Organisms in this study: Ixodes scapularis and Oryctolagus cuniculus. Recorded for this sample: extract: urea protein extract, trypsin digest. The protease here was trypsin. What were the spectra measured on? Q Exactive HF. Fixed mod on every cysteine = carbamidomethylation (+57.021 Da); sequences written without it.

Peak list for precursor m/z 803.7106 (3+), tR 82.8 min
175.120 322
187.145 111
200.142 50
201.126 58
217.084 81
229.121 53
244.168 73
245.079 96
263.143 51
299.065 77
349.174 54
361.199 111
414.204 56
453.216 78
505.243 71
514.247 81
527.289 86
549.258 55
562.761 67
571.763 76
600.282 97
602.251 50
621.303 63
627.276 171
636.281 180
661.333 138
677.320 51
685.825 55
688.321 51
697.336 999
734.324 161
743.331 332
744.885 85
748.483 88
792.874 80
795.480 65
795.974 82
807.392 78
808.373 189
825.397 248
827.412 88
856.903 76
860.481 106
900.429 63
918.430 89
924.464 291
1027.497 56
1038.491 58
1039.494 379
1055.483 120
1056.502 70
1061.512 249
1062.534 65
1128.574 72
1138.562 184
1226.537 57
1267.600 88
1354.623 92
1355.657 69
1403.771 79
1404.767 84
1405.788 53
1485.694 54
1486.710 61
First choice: EDLFRPCHSEVDVQPFYDR 0.99
Calculated mass: 2408.0855 Da
Precursor mass error: +10.1 ppm
Backbone bonds with an ion: 13 of 18
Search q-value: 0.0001
Protein: Hemolectin, putative (IscW_ISCW001097, B7P6X9)
Precursor neutral mass: 2408.110 Da
Peak labels:
175.120 322 y1+
187.145 111 ?
200.142 50 ?
201.126 58 internal-DL-CO
217.084 81 a2+
229.121 53 internal-DL
244.168 73 ?
245.079 96 b2+
263.143 51 ?
299.065 77 ?
349.174 54 y5++
361.199 111 ?
414.204 56 ?
453.216 78 y3+
505.243 71 ?
514.247 81 ?
527.289 86 ?
549.258 55 ?
562.761 67 b9-H2O++
571.763 76 b9++
600.282 97 y4+
602.251 50 ?
621.303 63 ?
627.276 171 b10-H2O++
636.281 180 b10++
661.333 138 b5+
677.320 51 ?
685.825 55 b11++
688.321 51 ?
697.336 999 y5+
734.324 161 b12-H2O++
743.331 332 b12++
744.885 85 ?
748.483 88 ?
792.874 80 b13++
795.480 65 ?
795.974 82 ?
807.392 78 y6-H2O+
808.373 189 y6-NH3+
825.397 248 y6+
827.412 88 ?
856.903 76 b14++
860.481 106 ?
900.429 63 ?
918.430 89 b7+
924.464 291 y7+
1027.497 56 ?
1038.491 58 ?
1039.494 379 y8+
1055.483 120 b8+
1056.502 70 ?
1061.512 249 ?
1062.534 65 ?
1128.574 72 ?
1138.562 184 y9+
1226.537 57 ?
1267.600 88 y10+
1354.623 92 y11+
1355.657 69 ?
1403.771 79 ?
1404.767 84 ?
1405.788 53 ?
1485.694 54 ?
1486.710 61 ?